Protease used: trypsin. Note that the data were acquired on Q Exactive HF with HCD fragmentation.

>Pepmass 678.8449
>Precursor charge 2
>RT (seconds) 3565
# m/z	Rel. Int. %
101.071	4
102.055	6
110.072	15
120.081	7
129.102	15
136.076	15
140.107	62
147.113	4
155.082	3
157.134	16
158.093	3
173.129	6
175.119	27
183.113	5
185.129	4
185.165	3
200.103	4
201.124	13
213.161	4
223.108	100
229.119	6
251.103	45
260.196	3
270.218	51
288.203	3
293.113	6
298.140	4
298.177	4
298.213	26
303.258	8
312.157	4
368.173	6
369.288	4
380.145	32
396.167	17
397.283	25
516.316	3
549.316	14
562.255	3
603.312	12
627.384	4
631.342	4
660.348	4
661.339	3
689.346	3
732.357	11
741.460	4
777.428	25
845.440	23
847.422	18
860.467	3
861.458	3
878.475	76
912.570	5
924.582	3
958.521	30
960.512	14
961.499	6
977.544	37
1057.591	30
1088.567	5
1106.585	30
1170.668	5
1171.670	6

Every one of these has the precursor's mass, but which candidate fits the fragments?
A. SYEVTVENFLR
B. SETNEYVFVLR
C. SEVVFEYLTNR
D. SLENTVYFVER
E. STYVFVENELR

Selected: A, SYEVTVENFLR.

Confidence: 99%
Peaks accounted for:
a2 223.108
y7 878.475
b2 251.103
y8 977.544
b3 380.145
y9 1106.585
y1 175.119
y6 777.428
immonium Y 136.076
y8-NH3 960.512
y4 549.316
VT internal 201.124
immonium F 120.081
VT-CO internal 173.129
immonium E 102.055
YE internal 293.113
EV internal 229.119
VT-H2O internal 183.113
y9-H2O 1088.567
y5-H2O 660.348
y1-NH3 158.093
y2 288.203
b5-H2O 562.255
y7-H2O 860.467